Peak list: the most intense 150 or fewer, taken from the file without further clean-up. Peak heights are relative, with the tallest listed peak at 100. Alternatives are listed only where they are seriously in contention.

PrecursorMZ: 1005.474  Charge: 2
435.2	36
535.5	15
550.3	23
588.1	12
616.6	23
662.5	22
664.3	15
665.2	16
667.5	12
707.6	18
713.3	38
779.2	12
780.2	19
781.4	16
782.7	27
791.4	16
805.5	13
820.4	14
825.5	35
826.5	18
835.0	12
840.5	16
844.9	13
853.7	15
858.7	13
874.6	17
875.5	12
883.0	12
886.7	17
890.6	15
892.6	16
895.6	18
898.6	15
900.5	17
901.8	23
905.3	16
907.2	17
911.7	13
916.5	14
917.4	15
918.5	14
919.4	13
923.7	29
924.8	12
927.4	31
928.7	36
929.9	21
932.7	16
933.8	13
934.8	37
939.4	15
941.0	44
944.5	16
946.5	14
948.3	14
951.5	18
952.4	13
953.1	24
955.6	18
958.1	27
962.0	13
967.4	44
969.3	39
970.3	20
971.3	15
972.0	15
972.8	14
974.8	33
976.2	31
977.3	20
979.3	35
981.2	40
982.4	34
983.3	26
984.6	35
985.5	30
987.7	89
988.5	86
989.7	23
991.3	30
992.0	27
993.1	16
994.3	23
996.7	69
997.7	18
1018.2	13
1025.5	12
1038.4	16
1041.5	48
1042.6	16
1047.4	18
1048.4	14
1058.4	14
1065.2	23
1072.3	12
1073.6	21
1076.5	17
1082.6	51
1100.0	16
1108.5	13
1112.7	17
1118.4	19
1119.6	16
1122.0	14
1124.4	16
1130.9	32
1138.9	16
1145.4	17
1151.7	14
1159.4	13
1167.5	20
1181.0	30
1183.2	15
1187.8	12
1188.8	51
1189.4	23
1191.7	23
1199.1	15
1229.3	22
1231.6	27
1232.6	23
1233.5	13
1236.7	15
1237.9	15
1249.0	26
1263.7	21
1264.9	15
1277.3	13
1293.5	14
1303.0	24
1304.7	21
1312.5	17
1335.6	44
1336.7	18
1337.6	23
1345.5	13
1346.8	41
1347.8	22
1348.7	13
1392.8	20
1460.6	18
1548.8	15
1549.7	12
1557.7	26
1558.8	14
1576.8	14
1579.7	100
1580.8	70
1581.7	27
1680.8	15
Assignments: 435.2 [y3 +PYR], 550.3 [y4 +D], 713.3 [y5 +Y], 927.4 [y7 +TL], 1041.5 [y8 +N], 1335.6 [y10 +FF], 1579.7 [y12 +PF], 1680.8 [y13 +T], 969.3 [b8], 1460.6 [b12], 996.7 [precursor-H2O(2+)], 970.3 [b8 isotope], 1042.6 [y8 isotope], 1336.7 [y10 isotope], 1580.8 [y12 isotope]
Match: QNSTPFFFNTLYDPYR, very strong
Modified residues: none; Intensity explained: 17%; Cleavages seen: 8 of 15; Order not fixed by the main ion series: Q1-S3, P5-F6, T10-L11, P14-R16

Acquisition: The sample derives from Ceratopteris richardii. The sample: run type: fraction series; material: frond extract; extract: native extract, size exclusion chromatography. Digestion was done with trypsin. Acquisition was done on Orbitrap Fusion. Low-resolution MS/MS; allow 0.5 m/z on fragment masses.